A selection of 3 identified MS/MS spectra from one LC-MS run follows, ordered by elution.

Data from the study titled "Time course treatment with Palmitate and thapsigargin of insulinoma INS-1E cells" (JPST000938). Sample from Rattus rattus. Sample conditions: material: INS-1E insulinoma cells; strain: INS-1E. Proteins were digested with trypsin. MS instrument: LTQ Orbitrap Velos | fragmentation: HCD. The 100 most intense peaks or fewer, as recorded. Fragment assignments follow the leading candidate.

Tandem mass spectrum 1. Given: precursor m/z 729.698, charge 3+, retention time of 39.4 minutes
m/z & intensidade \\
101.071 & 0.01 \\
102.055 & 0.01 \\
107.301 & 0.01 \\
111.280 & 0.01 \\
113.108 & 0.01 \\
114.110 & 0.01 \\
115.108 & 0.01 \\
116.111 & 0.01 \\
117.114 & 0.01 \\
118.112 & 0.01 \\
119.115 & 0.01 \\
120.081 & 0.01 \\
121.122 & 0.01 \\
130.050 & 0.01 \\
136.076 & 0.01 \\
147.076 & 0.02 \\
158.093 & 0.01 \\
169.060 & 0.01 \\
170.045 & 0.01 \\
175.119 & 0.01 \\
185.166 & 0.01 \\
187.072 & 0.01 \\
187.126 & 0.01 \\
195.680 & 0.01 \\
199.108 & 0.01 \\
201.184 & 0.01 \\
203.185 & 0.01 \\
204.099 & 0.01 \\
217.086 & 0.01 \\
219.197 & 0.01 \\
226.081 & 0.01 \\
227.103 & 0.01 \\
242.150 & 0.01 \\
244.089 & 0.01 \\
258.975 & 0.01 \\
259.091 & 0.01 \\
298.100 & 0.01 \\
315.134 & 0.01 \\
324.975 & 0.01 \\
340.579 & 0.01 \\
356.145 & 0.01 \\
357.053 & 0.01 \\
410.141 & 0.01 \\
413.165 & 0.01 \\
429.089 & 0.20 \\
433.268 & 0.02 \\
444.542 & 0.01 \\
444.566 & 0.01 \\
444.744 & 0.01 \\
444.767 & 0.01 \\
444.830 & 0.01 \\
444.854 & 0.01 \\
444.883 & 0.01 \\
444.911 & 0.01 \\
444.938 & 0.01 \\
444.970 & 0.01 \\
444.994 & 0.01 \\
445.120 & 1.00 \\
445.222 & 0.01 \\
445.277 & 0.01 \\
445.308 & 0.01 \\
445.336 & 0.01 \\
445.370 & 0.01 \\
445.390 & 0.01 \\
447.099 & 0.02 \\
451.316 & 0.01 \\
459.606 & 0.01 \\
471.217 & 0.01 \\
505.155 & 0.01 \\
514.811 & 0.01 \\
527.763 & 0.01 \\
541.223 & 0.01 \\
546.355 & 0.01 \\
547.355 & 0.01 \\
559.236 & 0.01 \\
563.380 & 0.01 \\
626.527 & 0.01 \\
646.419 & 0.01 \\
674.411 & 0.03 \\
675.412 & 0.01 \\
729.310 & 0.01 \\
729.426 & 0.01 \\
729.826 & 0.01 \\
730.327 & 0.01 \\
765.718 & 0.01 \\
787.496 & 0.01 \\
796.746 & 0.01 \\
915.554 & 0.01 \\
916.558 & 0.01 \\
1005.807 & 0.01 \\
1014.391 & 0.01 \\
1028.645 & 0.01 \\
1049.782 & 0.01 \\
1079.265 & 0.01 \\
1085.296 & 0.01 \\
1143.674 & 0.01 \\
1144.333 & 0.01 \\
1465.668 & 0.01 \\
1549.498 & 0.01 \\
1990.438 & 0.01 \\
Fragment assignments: y1 +Q = 147.076, y2 +G = 204.099, y5 +PEE = 559.236, b1 +[iTRAQ8plex]-Q = 433.268, b2 +L = 546.355, b3 +Q = 674.411, b4 +I = 787.496, b5 +Q = 915.554, b6 +I = 1028.645, b7 +D = 1143.674, y1-NH3 = 130.050, y2-NH3 = 187.072, y3-H2O = 315.134, y5-H2O = 541.223, a3 = 646.419, immonium Q = 101.071, immonium E = 102.055, reporter = 113.108, reporter = 114.110, reporter = 115.108, reporter = 116.111, reporter = 117.114, reporter = 118.112, reporter = 119.115, reporter = 121.122, b2+i = 547.355, b3+i = 675.412, b5+i = 916.558
Best match: [iTRAQ8plex]-QLQIQIDNQNEPEEGQ (confidence 90%)
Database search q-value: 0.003
Protein: G protein-coupled receptor associated sorting protein 2 (Gprasp2, D4A542)
Residues: 821-836
Precursor neutral mass: 2186.072 Da

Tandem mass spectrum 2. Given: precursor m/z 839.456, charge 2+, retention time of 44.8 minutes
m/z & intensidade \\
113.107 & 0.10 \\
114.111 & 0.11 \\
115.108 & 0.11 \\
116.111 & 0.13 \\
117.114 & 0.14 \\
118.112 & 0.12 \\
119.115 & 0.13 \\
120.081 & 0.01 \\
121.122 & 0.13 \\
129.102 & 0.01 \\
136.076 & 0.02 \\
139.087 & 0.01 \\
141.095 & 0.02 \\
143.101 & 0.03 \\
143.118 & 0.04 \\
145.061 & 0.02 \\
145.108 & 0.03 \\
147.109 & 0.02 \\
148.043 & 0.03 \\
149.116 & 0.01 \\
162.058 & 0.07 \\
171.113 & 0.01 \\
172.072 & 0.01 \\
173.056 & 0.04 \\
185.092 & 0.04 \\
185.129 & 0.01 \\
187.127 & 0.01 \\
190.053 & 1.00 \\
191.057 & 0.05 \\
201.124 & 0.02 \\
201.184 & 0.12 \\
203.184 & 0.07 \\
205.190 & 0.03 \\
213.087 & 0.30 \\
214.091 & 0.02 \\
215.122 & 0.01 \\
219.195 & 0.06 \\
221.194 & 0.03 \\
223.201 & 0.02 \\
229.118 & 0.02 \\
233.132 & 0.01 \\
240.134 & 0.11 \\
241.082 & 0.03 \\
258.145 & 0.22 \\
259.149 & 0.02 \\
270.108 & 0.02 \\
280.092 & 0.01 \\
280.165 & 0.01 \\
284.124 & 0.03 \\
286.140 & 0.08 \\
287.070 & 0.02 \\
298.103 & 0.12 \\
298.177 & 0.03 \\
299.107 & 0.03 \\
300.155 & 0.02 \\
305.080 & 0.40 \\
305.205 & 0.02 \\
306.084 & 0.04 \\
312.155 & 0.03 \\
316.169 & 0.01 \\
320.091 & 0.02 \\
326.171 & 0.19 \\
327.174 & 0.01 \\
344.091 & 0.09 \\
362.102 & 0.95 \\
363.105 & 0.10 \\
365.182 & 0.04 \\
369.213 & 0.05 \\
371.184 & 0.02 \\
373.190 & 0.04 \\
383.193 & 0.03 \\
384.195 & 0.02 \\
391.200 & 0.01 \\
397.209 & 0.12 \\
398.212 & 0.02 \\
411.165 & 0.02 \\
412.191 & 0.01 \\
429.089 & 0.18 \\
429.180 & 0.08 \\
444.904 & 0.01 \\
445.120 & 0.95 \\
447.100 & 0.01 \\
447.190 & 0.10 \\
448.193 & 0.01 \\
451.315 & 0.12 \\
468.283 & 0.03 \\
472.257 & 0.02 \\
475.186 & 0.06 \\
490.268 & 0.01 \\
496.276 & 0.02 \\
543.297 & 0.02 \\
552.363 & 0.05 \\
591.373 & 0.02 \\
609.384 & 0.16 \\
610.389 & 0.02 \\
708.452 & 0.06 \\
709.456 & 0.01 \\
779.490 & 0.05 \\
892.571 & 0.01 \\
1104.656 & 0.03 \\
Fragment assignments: y1 +K[iTRAQ8plex] = 451.315, y2 +T = 552.363, y3 +G = 609.384, y4 +V = 708.452, y5 +A = 779.490, y6 +I = 892.571, y8 +PD = 1104.656, b1 +[Acetyl]-M[Oxidation] = 190.053, b2 +D = 305.080, b3 +G = 362.102, b4 +I = 475.186, y3-H2O = 591.373, b2-CH4SO = 241.082, b2-H2O = 287.070, b3-CH4SO = 298.103, b3-H2O = 344.091, a1 = 162.058, a4 = 447.190, internal GI-CO = 143.118, internal DG-CO = 145.061, internal GI = 171.113, internal DG = 173.056, internal PD-CO = 185.092, internal IA = 185.129, internal DI-CO = 201.124, internal PD = 213.087, internal DI = 229.118, internal VGT-H2O = 240.134, internal VGT = 258.145, internal DGI = 286.140, internal DIA = 300.155, internal VPD = 312.155, internal PDI = 326.171, internal PDIA = 397.209, internal PDIAV = 496.276, reporter = 113.107, reporter = 114.111, reporter = 115.108, reporter = 116.111, reporter = 117.114, reporter = 118.112, reporter = 119.115, reporter = 121.122, b1+i = 191.057, internal PD+i = 214.091, internal VGT+i = 259.149, b3-CH4SO+i = 299.107, b2+i = 306.084, internal PDI+i = 327.174, b3+i = 363.105, internal PDIA+i = 398.212, a4+i = 448.193, y3+i = 610.389, y4+i = 709.456
Best match: [Acetyl]-M[Oxidation]DGIVPDIAVGTK[iTRAQ8plex] (confidence 99%)
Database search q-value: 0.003
Protein: Polypyrimidine tract-binding protein 1 (Ptbp1, Q00438)
Residues: 1-13
Precursor neutral mass: 1676.897 Da

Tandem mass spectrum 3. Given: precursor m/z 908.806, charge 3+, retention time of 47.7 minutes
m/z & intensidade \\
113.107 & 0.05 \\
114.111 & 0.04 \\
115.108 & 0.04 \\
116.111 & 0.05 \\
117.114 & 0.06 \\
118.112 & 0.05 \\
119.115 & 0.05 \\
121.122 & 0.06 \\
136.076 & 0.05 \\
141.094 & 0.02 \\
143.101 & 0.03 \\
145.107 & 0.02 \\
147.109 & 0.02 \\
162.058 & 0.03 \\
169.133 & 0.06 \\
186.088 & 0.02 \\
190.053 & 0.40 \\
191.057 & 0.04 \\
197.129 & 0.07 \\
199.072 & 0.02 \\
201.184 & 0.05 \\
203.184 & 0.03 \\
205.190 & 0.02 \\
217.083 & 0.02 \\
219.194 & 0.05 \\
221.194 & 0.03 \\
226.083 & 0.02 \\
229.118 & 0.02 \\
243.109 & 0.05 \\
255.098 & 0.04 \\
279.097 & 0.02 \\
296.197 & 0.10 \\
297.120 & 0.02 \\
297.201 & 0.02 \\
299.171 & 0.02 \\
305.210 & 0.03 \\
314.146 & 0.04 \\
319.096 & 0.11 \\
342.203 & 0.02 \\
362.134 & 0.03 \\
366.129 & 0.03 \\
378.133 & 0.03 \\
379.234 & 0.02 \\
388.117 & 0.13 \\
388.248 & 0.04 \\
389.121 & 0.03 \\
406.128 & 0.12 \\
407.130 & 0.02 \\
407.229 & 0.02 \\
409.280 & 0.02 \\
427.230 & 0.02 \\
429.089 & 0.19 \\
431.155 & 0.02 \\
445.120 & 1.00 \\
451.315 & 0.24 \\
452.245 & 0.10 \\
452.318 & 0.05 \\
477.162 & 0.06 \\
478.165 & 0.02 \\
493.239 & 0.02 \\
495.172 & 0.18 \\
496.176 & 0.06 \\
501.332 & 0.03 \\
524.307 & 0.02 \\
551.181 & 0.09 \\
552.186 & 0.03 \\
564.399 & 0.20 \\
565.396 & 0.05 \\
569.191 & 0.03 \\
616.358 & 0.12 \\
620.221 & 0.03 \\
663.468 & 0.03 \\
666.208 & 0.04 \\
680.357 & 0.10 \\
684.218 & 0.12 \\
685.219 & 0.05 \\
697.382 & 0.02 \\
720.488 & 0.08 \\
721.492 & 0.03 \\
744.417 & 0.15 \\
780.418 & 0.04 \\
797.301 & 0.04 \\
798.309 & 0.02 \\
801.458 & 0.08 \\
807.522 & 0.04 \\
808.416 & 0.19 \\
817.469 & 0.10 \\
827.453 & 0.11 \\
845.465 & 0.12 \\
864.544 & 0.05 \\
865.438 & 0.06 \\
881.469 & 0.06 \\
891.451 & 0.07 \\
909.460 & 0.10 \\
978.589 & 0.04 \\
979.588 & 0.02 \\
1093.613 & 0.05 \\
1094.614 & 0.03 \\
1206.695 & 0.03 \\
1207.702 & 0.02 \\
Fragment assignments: y1 +K[iTRAQ8plex] = 451.315, y2 +I = 564.399, y3 +V = 663.468, y4 +G = 720.488, y5 +S = 807.522, y6 +G = 864.544, y7 +N = 978.589, y8 +D = 1093.613, y9 +I = 1206.695, b1 +[Acetyl]-M[Oxidation] = 190.053, b2 +E = 319.096, b3 +S = 406.128, b4 +Y = 569.191, b5 +D = 684.218, b6 +I = 797.301, b2-CH4SO = 255.098, b3-H2O = 388.117, b4-H2O = 551.181, b5-CH4SO = 620.221, b5-H2O = 666.208, a1 = 162.058, a3 = 378.133, internal PVV = 296.197, internal IAN = 299.171, internal ANQ = 314.146, internal DII = 342.203, internal SYD = 366.129, internal PVVI = 409.280, internal IANQ = 427.230, internal ESYD = 495.172, internal PVVID = 524.307, immonium Y = 136.076, intact tag = 305.210, reporter = 113.107, reporter = 114.111, reporter = 115.108, reporter = 116.111, reporter = 117.114, reporter = 118.112, reporter = 119.115, reporter = 121.122, b1+i = 191.057, internal PVV+i = 297.201, b3-H2O+i = 389.121, b3+i = 407.130, y1+i = 452.318, internal ESYD+i = 496.176, b4-H2O+i = 552.186, y2+i = 565.396, b5+i = 685.219, y4+i = 721.492, b6+i = 798.309, y7+i = 979.588, y8+i = 1094.614, y9+i = 1207.702
Best match: [Acetyl]-M[Oxidation]ESYDIIANQPVVIDNGSGVIK[iTRAQ8plex] (confidence 99%)
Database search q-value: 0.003
Precursor neutral mass: 2723.396 Da